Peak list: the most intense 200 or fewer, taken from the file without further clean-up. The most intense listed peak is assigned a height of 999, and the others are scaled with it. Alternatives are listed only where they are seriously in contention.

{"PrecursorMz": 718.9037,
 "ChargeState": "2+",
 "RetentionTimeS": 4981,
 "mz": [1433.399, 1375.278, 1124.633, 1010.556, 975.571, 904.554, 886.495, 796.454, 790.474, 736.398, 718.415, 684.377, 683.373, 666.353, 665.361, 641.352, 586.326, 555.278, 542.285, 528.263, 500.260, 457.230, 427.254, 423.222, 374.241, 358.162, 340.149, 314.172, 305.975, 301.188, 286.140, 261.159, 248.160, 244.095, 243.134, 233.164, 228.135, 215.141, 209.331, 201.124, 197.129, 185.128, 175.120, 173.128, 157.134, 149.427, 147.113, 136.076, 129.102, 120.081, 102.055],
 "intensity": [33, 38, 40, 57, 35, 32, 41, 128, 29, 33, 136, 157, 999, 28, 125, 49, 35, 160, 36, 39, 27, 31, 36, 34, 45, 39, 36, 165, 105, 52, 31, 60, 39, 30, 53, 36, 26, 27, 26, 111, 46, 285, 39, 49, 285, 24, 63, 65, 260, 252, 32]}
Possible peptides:
1. ALEIDVLPPDINK 99%
Chemical formula: C65H109N15O21
Matched intensity: 67%
Cleavages seen: 10 of 12
Measured neutral mass: 1435.793 Da
Order not shown by the fragments: A1-L2, P9-D10
Ion assignments: 147.113 = y1 | 261.159 = y2 | 374.241 = y3 | 586.326 = y5 | 683.373 = y6 | 796.454 = y7 | 1010.556 = y9 | 185.128 = b2 | 314.172 = b3 | 427.254 = b4 | 542.285 = b5 | 641.352 = b6 | 129.102 = y1-H2O | 665.361 = y6-H2O | 666.353 = y6-NH3 | 157.134 = a2 | 215.141 = internal LE-CO | 228.135 = internal IN | 243.134 = internal LE | 340.149 = internal EID-H2O | 358.162 = internal EID | 423.222 = internal LPPD | 457.230 = internal EIDV | 102.055 = imm E | 684.377 = y6+i

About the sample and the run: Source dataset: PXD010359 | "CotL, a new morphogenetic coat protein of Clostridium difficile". This sample is of Clostridioides difficile 630 origin. Proteins were proteolysed with trypsin. Which instrument and fragmentation? Q Exactive HF and HCD.